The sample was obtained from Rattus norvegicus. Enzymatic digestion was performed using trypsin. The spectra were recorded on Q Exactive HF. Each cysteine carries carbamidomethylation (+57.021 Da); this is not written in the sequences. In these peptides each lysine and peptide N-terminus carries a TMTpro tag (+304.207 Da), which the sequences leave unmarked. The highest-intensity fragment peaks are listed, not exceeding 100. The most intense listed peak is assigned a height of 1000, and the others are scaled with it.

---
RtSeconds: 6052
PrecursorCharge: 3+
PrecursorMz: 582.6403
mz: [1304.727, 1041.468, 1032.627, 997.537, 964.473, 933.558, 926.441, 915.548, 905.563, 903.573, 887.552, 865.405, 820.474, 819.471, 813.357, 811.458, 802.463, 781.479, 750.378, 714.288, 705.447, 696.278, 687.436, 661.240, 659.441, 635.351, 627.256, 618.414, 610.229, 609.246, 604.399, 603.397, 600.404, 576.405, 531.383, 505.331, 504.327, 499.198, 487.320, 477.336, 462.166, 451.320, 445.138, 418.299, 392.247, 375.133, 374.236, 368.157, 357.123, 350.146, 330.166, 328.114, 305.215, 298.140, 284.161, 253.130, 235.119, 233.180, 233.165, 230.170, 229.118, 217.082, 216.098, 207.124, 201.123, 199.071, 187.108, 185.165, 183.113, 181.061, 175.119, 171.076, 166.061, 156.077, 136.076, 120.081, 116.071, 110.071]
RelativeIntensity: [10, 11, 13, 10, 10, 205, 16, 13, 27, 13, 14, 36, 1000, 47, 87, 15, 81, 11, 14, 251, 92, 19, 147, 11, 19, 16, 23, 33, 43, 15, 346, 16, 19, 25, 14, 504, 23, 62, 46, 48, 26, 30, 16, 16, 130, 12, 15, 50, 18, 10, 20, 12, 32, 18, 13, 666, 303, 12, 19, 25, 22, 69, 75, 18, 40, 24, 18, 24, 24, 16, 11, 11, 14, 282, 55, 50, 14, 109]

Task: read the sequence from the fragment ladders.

Converting the precursor at m/z 582.6403 (3+) to neutral mass gives 1744.899 Da.

y ions: C-terminus first, starting mass water plus a proton (19.018):
y1 156.077: +137.059 = H
y2 253.130: +97.053 = P
y3 368.157: +115.027 = D
y4 499.198: +131.041 = M
y5 627.256: +128.058 = Q
y6 714.288: +87.032 = S
y7 813.357: +99.069 = V
y8 926.441: +113.084 = L/I
y9 1041.468: +115.027 = D
MH+ exceeds the last y ion by 704.44, corresponding to a gap of unknown composition

The b ions, taken from the N-terminus, build up from a proton (1.007):
b1 392.247: +391.240 = S with the terminal +304.21
b2 505.331: +113.084 = L/I
b3 604.399: +99.068 = V
b4 705.447: +101.048 = T
b5 820.474: +115.027 = D
b6 933.558: +113.084 = L/I
b7 1032.627: +99.069 = V

The peptide matched here is SIVTDLVSQMDPH; its mass is calculated as 1744.899 Da. Caveat: nothing in these steps tells L from I.

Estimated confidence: high
Peak assignments:
820.474  b5+
253.130  y2+
505.331  b2+
604.399  b3+
235.119  y2-H2O+
156.077  y1+
714.288  y6+
933.558  b6+
687.436  b4-H2O+
392.247  b1+
110.071  immonium H
705.447  b4+
813.357  y7+
802.463  b5-H2O+
216.098  internal SQ
217.082  internal TD
499.198  y4+
368.157  y3+
477.336  a2+
487.320  b2-H2O+
610.229  y5-NH3+
201.123  internal VT
305.215  intact tag
905.563  a6+
462.166  internal SQMD
576.405  a3+
183.113  internal VT-H2O
199.071  internal TD-H2O
627.256  y5+
229.118  internal DL
330.166  internal TDL
696.278  y6-H2O+
187.108  internal VS
926.441  y8+
609.246  y5-H2O+
1032.627  b7+
915.548  b6-H2O+
375.133  internal QMD
1041.468  y9+
350.146  y3-H2O+